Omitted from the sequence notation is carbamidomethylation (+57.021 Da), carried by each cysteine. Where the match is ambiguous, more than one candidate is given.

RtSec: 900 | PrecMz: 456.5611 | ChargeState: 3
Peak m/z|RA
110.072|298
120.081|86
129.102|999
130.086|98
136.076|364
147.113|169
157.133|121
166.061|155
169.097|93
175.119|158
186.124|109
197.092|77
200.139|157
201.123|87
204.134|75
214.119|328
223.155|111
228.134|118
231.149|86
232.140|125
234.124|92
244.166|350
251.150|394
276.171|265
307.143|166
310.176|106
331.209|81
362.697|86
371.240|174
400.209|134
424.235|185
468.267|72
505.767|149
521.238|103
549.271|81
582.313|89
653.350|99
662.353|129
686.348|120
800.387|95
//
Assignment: VNLSDDAANHVGR (near certain)
Mass error: +1.8 ppm
Matched intensity: 26%
Backbone bonds with an ion: 9 of 12
From protein: Ribosomal RNA small subunit methyltransferase E (VSAL_I0549, B6EMV5)
Precursor neutral mass: 1366.661 Da
Order not fixed by the main ion series: V1-N2, S4-D6
Marked peaks: 175.119 -> y1 +R; 232.140 -> y2 +G; 331.209 -> y3 +V; 468.267 -> y4 +H; 582.313 -> y5 +N; 653.350 -> y6 +A; 362.697 -> y7++ +A; 521.238 -> y10++ +SDD; 214.119 -> b2 +VN; 197.092 -> b2-NH3; 310.176 -> b3-NH3; 186.124 -> a2; 110.072 -> imm. H

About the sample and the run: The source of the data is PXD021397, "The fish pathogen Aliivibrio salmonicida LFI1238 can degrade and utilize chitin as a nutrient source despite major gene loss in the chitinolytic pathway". The specimen is from Aliivibrio salmonicida LFI1238. Experimental condition: strain: LFI1238; medium: minimal medium with 1% beta-chitin as sole carbon source; time: mid-exponential phase. Digestion protease: trypsin. The instrument was Q Exactive, and the fragmentation method was HCD.